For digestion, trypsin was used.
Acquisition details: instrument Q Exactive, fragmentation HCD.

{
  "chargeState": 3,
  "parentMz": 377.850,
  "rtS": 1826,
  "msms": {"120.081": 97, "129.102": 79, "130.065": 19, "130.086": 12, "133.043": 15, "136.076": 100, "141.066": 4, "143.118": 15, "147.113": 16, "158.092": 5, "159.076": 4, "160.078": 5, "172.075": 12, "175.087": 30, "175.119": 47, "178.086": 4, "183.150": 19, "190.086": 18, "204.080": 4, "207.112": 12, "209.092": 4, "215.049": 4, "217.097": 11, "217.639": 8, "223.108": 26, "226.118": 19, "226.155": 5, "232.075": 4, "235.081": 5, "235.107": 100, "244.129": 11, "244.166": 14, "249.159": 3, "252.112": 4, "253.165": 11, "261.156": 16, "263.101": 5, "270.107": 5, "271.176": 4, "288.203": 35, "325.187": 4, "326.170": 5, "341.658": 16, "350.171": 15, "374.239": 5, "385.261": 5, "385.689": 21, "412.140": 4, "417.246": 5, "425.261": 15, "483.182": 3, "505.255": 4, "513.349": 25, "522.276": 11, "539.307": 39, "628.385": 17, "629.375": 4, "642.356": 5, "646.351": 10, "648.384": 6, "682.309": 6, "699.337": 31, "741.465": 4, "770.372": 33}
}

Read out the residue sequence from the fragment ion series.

The precursor sits at m/z 377.850 with charge 3+, so the neutral mass is 1130.528 Da.

In the y series, reading runs from the C-terminus and begins at water plus a proton (19.018):
y1 175.119: +156.101 = R
y2 288.203: +113.084 = L/I
y3 425.261: +137.058 = H
y4 539.307: +114.046 = N
y5 699.337: +160.030 = C(+57.02)
y6 770.372: +71.035 = A
Gap between the last y ion and the whole peptide (MH+): 361.16 = residues left unassigned

That gives <gap 361.16>AC(+57.02)NHLR; these steps do not settle the rest. Read L as L or I.

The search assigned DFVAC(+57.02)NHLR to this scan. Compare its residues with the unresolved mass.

DFV accounts for the 361.16 gap (calc. 361.164).
Total: 1130.529 Da calculated, 1130.528 Da from the precursor.

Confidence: confident, 99%
Fragment annotation: 175.119 [y1]; 288.203 [y2]; 425.261 [y3]; 539.307 [y4]; 699.337 [y5]; 350.171 [y5(2+)]; 770.372 [y6]; 385.689 [y6(2+)]; 263.101 [b2]; 158.092 [y1-NH3]; 271.176 [y2-NH3]; 522.276 [y4-NH3]; 682.309 [y5-NH3]; 341.658 [y5-NH3(2+)]; 235.107 [a2]; 204.080 [AC(+57.02)-CO internal]; 232.075 [AC(+57.02) internal]; 412.140 [C(+57.02)NH internal]; 120.081 [imm F]; 133.043 [imm C(cam)]